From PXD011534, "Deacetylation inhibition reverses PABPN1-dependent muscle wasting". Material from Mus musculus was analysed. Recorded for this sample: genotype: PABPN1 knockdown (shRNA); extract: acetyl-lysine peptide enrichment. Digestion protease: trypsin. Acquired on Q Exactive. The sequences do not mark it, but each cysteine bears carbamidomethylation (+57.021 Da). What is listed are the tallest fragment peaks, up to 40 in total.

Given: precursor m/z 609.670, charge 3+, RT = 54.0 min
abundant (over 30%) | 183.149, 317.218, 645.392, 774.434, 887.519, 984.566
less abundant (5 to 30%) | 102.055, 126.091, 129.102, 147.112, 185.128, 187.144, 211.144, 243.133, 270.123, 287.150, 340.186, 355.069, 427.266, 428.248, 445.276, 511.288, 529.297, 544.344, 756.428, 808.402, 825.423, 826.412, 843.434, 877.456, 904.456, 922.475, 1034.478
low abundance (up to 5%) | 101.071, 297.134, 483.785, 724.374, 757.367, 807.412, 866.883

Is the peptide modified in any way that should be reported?
Yes, the peptide is modified: acetylation on K14.

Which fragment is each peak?
147.11: y1 +K; 317.22: y2 +K(ac); 445.28: y3 +Q; 544.34: y4 +V; 645.39: y5 +T; 774.43: y6 +E; 887.52: y7 +L; 984.57: y8 +P; 843.43: b7; 129.10: y1-18; 427.27: y3-18; 428.25: y3-17; 756.43: y6-18; 483.79: y8-18^2+; 297.13: b2-18; 724.37: b6-18; 825.42: b7-18; 826.41: b7-17; 922.48: b8-18; 101.07: a1; 287.15: a2; 183.15: int PL-28; 211.14: int PL; 243.13: int IE; 340.19: int PLE; 102.06: imm(E); 126.09: imm(K(ac)-17)

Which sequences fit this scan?
QWKIEGTPLETVQK(ac)K
Confidence: almost certain

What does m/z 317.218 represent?
At m/z 317.218: y2, corresponding to the last 2 residues (KK), charge 1+.